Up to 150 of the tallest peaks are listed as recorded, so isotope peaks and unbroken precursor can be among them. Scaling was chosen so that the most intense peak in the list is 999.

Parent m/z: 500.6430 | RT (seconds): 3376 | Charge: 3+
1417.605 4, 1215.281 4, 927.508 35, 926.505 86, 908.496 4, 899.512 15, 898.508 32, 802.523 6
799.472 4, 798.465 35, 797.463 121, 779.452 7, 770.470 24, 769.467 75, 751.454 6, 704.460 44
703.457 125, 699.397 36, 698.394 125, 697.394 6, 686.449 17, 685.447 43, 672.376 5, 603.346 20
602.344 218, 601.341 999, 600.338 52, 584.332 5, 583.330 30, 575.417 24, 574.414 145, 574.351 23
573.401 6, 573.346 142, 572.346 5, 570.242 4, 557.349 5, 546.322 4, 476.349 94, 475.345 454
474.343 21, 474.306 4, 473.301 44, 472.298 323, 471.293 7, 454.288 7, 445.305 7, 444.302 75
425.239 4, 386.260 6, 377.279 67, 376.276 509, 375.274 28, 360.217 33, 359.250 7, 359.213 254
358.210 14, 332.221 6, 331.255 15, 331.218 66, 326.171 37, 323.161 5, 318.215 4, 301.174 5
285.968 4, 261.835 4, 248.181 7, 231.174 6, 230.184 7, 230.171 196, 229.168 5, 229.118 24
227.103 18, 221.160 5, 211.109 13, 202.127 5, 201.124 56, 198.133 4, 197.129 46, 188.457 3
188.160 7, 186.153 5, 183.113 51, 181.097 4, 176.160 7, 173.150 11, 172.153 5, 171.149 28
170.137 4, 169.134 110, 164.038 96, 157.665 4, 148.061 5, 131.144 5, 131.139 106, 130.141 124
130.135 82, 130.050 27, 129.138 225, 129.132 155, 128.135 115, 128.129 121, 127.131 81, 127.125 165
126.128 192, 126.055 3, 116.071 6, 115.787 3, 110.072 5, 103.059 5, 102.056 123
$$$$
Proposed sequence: (tmt)-ELEPVEVVK(tmt)
Est. probability: 0.99
Calculated mass: 1498.9012 Da | Precursor mass error: +3.9 ppm | Share of listed intensity explained: 93% | Cleavages seen: 8 of 8 | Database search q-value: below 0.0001 | Source protein: Titin (Ttn, A2ASS6) | Precursor neutral mass: 1498.907 Da
Ion assignments: {"376.276": "y1", "475.345": "y2", "574.414": "y3", "703.457": "y4", "802.523": "y5", "359.213": "b1", "472.298": "b2", "601.341": "b3", "698.394": "b4", "797.463": "b5", "926.505": "b6", "359.250": "y1-NH3", "685.447": "y4-H2O", "454.288": "b2-H2O", "583.330": "b3-H2O", "779.452": "b5-H2O", "908.496": "b6-H2O", "331.218": "a1", "444.302": "a2", "573.346": "a3", "769.467": "a5", "898.508": "a6", "169.134": "internal PV-CO", "197.129": "internal PV", "201.124": "internal VE-CO", "211.109": "internal VE-H2O", "227.103": "internal EP", "229.118": "internal VE", "326.171": "internal EPV", "425.239": "internal PVEV", "102.056": "immonium E", "230.171": "tag ion", "126.128": "reporter", "127.125": "reporter", "127.131": "reporter", "128.129": "reporter", "128.135": "reporter", "129.132": "reporter", "129.138": "reporter", "130.135": "reporter", "130.141": "reporter", "131.139": "reporter", "131.144": "reporter", "103.059": "immonium E M+1", "170.137": "internal PV-CO M+1", "198.133": "internal PV M+1", "202.127": "internal VE-CO M+1", "231.174": "tag ion M+1", "332.221": "a1 M+1", "360.217": "b1 M+1", "377.279": "y1 M+1", "445.305": "a2 M+1", "473.301": "b2 M+1", "474.306": "b2 M+2", "476.349": "y2 M+1", "574.351": "a3 M+1", "575.417": "y3 M+1", "584.332": "b3-H2O M+1", "602.344": "b3 M+1", "603.346": "b3 M+2", "686.449": "y4-H2O M+1", "699.397": "b4 M+1", "704.460": "y4 M+1", "770.470": "a5 M+1", "798.465": "b5 M+1", "799.472": "b5 M+2", "899.512": "a6 M+1", "927.508": "b6 M+1"}

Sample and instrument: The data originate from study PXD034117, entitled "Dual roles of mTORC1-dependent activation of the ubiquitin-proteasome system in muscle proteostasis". Material from Mus musculus was analysed. The sample: material: skeletal muscle. Enzyme used for proteolysis: trypsin. Instrument = Q Exactive HF.